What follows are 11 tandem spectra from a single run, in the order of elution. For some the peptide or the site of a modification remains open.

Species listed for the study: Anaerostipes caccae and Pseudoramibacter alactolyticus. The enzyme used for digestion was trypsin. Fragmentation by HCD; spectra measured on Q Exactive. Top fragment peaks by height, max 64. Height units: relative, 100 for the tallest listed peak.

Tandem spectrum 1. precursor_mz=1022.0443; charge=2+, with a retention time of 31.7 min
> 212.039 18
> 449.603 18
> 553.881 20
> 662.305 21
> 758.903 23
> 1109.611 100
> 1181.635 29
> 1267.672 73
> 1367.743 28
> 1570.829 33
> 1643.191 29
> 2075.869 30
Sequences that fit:
1) IGEATGFVSAPVHASVSGTVR isolated at M+1 | low, 60%
Annotation: 1109.611 -> y11, 1267.672 -> y13, 1570.829 -> y16

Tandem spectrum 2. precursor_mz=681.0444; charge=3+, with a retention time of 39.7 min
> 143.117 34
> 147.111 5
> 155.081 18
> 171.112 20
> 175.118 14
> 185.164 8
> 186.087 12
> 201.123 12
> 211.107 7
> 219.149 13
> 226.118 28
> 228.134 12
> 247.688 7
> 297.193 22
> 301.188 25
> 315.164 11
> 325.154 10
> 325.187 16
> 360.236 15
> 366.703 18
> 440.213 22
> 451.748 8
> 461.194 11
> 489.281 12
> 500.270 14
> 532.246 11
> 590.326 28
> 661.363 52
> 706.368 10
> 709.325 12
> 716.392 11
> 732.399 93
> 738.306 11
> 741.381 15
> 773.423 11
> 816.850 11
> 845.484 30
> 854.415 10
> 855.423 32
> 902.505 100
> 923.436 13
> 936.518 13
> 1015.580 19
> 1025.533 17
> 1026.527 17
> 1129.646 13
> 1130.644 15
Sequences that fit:
1) AVPGAVDTSLNLGIAATEGKR isolated at M+1 | high, 99%
Annotation: 143.117 -> a2, 155.081 -> int(PG), 171.112 -> b2, 175.118 -> y1, 201.123 -> int(SL), 226.118 -> int(PGA), 228.134 -> int(LN), 297.193 -> a4, 315.164 -> int(SLN), 325.187 -> b4, 360.236 -> y3, 366.703 -> y7 2+, 440.213 -> int(PGAVD), 451.748 -> y9 2+, 489.281 -> y4, 590.326 -> y5, 661.363 -> y6, 732.399 -> y7, 773.423 -> y15 2+, 845.484 -> y8, 902.505 -> y9, 1015.580 -> y10, 1025.533 -> b11, 1026.527 -> b11 M+1, 1129.646 -> y11, 1130.644 -> y11 M+1

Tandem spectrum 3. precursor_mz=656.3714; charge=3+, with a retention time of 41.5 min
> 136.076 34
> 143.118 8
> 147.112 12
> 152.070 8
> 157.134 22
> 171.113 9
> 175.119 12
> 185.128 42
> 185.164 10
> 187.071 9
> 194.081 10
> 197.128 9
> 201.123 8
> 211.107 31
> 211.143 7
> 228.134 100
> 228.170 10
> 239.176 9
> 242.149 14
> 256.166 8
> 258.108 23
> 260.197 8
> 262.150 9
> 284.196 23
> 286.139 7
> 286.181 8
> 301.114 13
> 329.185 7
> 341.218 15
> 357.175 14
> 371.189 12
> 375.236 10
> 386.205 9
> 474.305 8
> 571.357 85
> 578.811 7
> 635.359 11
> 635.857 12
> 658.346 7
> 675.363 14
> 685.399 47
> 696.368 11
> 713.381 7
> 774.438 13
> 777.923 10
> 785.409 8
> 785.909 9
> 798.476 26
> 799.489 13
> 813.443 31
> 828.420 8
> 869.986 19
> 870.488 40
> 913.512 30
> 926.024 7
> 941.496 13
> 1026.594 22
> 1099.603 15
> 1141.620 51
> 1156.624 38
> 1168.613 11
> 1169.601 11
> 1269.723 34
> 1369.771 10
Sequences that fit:
1) VQIAGEVKDLDINPVISR isolated at M+1 | high, 99%
Annotation: 157.134 -> int(IA-CO), 175.119 -> y1, 185.128 -> int(IA), 187.071 -> int(GE), 197.128 -> int(PV), 201.123 -> int(IS), 211.107 -> b2-NH3, 228.134 -> b2, 228.170 -> int(VK), 242.149 -> int(QI), 258.108 -> int(AGE), 262.150 -> y2, 286.139 -> int(GEV), 286.181 -> y5 2+, 341.218 -> b3, 357.175 -> int(AGEV), 371.189 -> int(IAGE), 375.236 -> y3, 474.305 -> y4, 571.357 -> y5, 635.359 -> y11 2+, 635.857 -> y11 2+ M+1, 685.399 -> y6, 777.923 -> y14 2+, 798.476 -> y7, 813.443 -> y15 2+, 869.986 -> y16 2+, 870.488 -> y16 2+ M+1, 913.512 -> y8, 1026.594 -> y9, 1141.620 -> y10, 1168.613 -> b11, 1269.723 -> y11

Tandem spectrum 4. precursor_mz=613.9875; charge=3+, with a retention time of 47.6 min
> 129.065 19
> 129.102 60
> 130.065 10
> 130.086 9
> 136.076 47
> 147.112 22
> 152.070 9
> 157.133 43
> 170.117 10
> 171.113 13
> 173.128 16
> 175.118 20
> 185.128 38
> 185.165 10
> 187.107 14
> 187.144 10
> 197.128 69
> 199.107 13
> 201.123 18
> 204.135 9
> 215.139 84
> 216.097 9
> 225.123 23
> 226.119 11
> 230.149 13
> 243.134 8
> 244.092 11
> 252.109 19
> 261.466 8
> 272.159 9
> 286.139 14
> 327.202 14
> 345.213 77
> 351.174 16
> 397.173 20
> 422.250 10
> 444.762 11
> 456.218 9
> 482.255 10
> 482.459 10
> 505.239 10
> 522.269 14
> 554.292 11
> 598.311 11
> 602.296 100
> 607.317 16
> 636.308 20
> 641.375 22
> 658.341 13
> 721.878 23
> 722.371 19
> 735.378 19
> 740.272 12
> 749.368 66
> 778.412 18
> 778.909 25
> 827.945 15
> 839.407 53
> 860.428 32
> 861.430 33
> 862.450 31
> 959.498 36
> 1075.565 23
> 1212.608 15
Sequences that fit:
1) EIGDLVHNVIFPC[Carbamidomethyl]PTK isolated at M+1 | high, 99%
Annotation: 129.102 -> y1-H2O, 130.086 -> y1-NH3, 147.112 -> y1, 171.113 -> int(IG), 199.107 -> int(PT), 215.139 -> a2, 225.123 -> b2-H2O, 230.149 -> y2-H2O, 243.134 -> b2, 252.109 -> int(HN), 272.159 -> a3, 286.139 -> int(IGD), 327.202 -> y3-H2O, 345.213 -> y3, 397.173 -> b4-H2O, 505.239 -> y4, 598.311 -> y10-NH3 2+, 602.296 -> y5, 749.368 -> y6, 860.428 -> b8-H2O, 861.430 -> b8-H2O M+1, 862.450 -> y7, 959.498 -> b9-H2O, 1075.565 -> y9, 1212.608 -> y10

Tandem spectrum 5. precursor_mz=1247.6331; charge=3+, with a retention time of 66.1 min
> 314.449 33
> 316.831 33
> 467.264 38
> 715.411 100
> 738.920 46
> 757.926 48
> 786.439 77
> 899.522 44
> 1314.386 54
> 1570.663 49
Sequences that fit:
1) AAVDAGVDAVVSGAGIPLSLPEYAEDGPAM[Oxidation]IAPIVSSGR isolated at M+2 | low, 45%
2) AAVDAGVDAVVSGAGIP[Oxidation]LSLPEYAEDGPAMIAPIVSSGR isolated at M+2 | very low, 5%
3) AAVDAGVDAVVSGAGIPLSLP[Oxidation]EYAEDGPAMIAPIVSSGR isolated at M+2 | very low, 5%
4) AAVDAGVDAVVSGAGIPLSLPEYAEDGP[Oxidation]AMIAPIVSSGR isolated at M+2 | very low, 5%
The peaks do not settle the modification site.
Annotation (best match): 715.411 -> y7, 786.439 -> y8, 899.522 -> y9

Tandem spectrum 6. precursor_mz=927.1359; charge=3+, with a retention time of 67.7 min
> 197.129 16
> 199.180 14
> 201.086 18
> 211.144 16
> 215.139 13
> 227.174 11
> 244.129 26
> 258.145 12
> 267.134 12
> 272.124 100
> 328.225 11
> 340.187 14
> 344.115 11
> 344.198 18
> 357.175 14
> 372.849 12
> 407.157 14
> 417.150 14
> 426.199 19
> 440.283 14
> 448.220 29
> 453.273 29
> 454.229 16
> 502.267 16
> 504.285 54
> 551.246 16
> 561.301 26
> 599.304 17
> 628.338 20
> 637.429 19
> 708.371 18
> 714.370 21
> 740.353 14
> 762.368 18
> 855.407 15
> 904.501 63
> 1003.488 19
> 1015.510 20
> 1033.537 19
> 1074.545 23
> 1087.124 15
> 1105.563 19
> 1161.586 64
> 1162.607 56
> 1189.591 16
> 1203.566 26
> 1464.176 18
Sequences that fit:
1) LIENEYLQAEISDVGAEPVFLWDK isolated at M+1 | fairly high, 90%
Annotation: 199.180 -> a2, 227.174 -> b2, 244.129 -> y2-H2O, 272.124 -> int(DVG), 328.225 -> a3, 344.198 -> int(PVF), 357.175 -> int(IEN), 407.157 -> int(NEY), 448.220 -> y3, 561.301 -> y4, 599.304 -> b5, 708.371 -> y5, 762.368 -> b6, 904.501 -> y7, 1015.510 -> y8-H2O, 1033.537 -> y8, 1074.545 -> b9, 1161.586 -> y10

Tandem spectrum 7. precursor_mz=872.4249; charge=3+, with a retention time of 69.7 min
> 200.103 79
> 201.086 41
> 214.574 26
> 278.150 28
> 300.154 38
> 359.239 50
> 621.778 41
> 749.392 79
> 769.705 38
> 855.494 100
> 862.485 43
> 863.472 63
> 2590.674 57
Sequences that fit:
1) GAALPASDSDDFIAAADYIGAFDAIR isolated at M+2 | low, 60%
Annotation: 200.103 -> b3, 300.154 -> int(DAI), 359.239 -> y3, 749.392 -> y7, 862.485 -> y8

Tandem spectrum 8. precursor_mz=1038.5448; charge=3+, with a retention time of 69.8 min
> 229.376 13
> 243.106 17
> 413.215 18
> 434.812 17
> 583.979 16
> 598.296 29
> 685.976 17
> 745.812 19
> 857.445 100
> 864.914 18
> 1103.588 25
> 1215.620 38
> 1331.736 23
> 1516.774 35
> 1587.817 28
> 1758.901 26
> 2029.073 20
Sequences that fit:
1) GGQQNISASQAIISGLAADGGLFVPSFIHEK isolated at M+1 | low, 60%
Annotation: 243.106 -> b3, 413.215 -> y3, 598.296 -> b6, 857.445 -> y7, 1103.588 -> y9, 1516.774 -> y14, 1587.817 -> y15

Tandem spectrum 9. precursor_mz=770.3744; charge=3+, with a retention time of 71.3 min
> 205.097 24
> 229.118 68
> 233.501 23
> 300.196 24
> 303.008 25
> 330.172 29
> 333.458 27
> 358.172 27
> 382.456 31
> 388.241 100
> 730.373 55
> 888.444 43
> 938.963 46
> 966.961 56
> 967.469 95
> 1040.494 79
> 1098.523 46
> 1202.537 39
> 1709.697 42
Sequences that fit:
1) LDFGTWEQIFYYELDGRR isolated at M+1 | low, 60%
Annotation: 205.097 -> int(FG), 229.118 -> b2, 358.172 -> b3-H2O, 388.241 -> y3, 730.373 -> y11 2+, 966.961 -> y15 2+, 967.469 -> y15 2+ M+1, 1040.494 -> y16 2+

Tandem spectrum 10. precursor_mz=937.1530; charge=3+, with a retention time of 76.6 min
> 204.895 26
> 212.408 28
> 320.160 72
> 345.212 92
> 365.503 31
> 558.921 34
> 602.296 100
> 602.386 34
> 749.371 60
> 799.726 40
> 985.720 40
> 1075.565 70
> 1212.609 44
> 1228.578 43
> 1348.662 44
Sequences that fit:
1) GVYFIFDKEIGDLVHNVIFPC[Carbamidomethyl]PTK isolated at M+1 | fairly high, 90%
Annotation: 320.160 -> b3, 345.212 -> y3, 602.296 -> y5, 749.371 -> y6, 1075.565 -> y9, 1212.609 -> b10

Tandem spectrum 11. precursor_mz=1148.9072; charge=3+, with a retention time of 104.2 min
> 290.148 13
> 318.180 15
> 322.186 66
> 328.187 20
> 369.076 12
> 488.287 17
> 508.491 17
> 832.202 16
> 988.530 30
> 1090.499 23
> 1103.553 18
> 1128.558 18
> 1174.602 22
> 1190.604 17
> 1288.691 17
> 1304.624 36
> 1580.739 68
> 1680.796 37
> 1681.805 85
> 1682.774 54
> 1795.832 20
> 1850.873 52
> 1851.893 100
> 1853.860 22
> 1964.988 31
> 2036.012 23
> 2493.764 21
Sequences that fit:
1) VLDNSEDFAVVFAAIGITFEEADYFIKDFR isolated at M+3 | fairly high, 90%
Annotation: 290.148 -> int(FAA), 318.180 -> int(FAV), 322.186 -> y2, 328.187 -> b3, 988.530 -> y7, 1090.499 -> b10, 1103.553 -> y8, 1174.602 -> y9, 1680.796 -> y13, 1681.805 -> y13 M+1, 1850.873 -> y15